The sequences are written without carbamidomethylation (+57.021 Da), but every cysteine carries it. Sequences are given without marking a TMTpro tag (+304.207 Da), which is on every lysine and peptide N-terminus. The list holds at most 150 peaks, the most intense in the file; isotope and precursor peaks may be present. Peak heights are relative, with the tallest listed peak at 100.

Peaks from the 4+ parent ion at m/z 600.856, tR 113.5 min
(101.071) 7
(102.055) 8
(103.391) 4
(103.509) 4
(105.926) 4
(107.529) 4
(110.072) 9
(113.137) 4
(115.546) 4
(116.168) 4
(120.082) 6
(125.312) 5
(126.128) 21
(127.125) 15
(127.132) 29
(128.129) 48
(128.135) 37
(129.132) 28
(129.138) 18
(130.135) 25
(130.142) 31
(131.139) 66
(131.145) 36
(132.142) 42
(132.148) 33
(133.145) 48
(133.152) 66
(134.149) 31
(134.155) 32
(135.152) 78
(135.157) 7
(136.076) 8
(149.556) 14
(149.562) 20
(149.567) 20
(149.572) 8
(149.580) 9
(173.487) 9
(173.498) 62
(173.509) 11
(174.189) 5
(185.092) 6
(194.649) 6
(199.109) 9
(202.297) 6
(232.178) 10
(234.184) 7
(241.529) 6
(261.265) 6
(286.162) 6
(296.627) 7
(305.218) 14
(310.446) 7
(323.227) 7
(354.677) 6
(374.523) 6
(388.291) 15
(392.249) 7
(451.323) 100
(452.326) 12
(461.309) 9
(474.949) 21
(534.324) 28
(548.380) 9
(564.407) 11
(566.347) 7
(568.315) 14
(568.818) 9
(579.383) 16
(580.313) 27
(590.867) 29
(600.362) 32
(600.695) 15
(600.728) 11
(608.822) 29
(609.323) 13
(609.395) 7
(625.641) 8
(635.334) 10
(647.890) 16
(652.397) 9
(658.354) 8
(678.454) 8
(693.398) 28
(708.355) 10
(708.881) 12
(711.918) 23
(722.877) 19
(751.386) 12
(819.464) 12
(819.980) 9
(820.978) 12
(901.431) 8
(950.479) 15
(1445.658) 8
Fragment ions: 451.323 (y_1); 564.407 (y_2); 678.454 (y_3); 392.249 (b_1); 635.334 (b_3); 534.324 (b_4++); 590.867 (b_5++); 647.890 (b_6++); 711.918 (b_7++); 101.071 (Imm-Q); 305.218 (whole tag); 126.128 (reporter ion); 127.125 (reporter ion); 127.132 (reporter ion); 128.129 (reporter ion); 128.135 (reporter ion); 129.132 (reporter ion); 129.138 (reporter ion); 130.135 (reporter ion); 130.142 (reporter ion); 131.139 (reporter ion); 131.145 (reporter ion); 132.142 (reporter ion); 132.148 (reporter ion); 133.145 (reporter ion); 133.152 (reporter ion); 134.149 (reporter ion); 134.155 (reporter ion); 135.152 (reporter ion); 135.157 (reporter ion); 452.326 (y_1 M+1)
Leading candidate: SQDKLNQVSNNIK
Estimated confidence: 99%
Modified residues: only the fixed ones
Chemical formula: C85[13C]21H181N23[15N]6O32
Calculated monoisotopic mass: 2399.3954 Da
Explained intensity: 57%
Bonds covered: 9 of 12
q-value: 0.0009
Species: Mus musculus
Neutral mass: 2399.395 Da

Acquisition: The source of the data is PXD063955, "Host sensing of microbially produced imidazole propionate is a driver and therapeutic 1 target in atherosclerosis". Sample species: Mus musculus. Proteins were cut into peptides with trypsin. The instrument in this experiment was Orbitrap Fusion; ions were fragmented by HCD.